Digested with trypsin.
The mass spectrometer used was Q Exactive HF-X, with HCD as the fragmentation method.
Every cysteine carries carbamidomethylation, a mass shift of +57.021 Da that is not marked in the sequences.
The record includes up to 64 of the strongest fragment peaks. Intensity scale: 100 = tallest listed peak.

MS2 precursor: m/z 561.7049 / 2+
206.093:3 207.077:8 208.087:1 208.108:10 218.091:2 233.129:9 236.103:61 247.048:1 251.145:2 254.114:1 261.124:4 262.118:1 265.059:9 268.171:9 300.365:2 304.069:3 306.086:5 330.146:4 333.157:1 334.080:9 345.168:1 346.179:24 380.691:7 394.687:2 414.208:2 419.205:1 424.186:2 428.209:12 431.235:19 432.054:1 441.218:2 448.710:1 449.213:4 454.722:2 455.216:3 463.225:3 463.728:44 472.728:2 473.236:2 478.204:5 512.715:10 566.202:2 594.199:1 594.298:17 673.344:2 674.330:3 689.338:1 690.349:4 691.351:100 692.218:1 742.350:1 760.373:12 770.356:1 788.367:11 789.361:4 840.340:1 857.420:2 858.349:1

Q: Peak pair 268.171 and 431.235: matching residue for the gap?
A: The two peaks differ by 163.064; this matches tyrosine (Y), residue mass 163.063.

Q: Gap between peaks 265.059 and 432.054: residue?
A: The residue mass of serine (S) with phosphorylation is 166.998, which matches the gap of 166.995.

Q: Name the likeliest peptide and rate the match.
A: S(+79.97)PS(+79.97)PYYSR(+6.02) 99%

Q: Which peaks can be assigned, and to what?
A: internal PY-CO (233.129), b(2)-H2O (247.048), y(2)-NH3 (251.145), internal PY (261.124), b(2) (265.059), y(2) (268.171), b(3)-H3PO4 (334.080), y(5)++ (346.179), y(6)-H3PO4++ (380.691), y(3)-NH3 (414.208), internal PYY (424.186), y(3) (431.235), b(3) (432.054), y(7)++ (478.204), precursor-H3PO4++ (512.715), b(5)-H3PO4 (594.199), y(4) (594.298), y(5)-H2O (673.344), y(5)-NH3 (674.330), y(5) (691.351), y(6)-H3PO4 (760.373), y(6)-H2O (840.340), y(7)-H3PO4 (857.420), y(6) (858.349)

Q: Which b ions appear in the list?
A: b2 and b3.